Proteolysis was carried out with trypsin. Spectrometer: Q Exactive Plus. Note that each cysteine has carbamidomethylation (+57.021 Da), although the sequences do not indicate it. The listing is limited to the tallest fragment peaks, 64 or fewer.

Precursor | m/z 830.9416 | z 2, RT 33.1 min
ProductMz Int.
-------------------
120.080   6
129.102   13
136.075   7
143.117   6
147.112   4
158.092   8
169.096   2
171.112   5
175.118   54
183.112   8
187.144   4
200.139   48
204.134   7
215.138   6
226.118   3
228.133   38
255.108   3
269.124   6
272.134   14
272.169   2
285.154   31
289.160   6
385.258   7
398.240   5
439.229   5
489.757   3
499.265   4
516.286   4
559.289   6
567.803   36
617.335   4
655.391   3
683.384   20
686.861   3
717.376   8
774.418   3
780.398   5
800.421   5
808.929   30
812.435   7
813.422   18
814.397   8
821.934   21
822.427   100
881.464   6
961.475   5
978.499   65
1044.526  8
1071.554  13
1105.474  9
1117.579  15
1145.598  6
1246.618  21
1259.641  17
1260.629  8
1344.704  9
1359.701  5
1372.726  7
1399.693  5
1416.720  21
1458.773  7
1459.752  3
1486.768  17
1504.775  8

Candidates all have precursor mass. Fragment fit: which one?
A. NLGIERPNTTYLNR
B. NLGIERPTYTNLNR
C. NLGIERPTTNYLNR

Best fit: B

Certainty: high, 99%
Fragment annotation:
mz,ion
136.075,Imm-Y
143.117,int. LG-CO
158.092,y1-NH3
171.112,int. LG
175.118,y1
200.139,a2
228.133,b2
272.134,y2-NH3
285.154,b3
289.160,y2
398.240,b4
489.757,y8++
499.265,y4-NH3
516.286,y4
559.289,y9-NH3++
567.803,y9++
617.335,y5
655.391,a6
683.384,b6
686.861,b12++
717.376,y12++
780.398,y6
821.934,precursor-H2O++
822.427,precursor-NH3++
961.475,y8-NH3
978.499,y8
1117.579,y9-NH3
1145.598,b10
1246.618,y10-NH3
1259.641,b11
1359.701,y11-NH3
1372.726,b12
1416.720,y12-NH3
1458.773,a13
1486.768,b13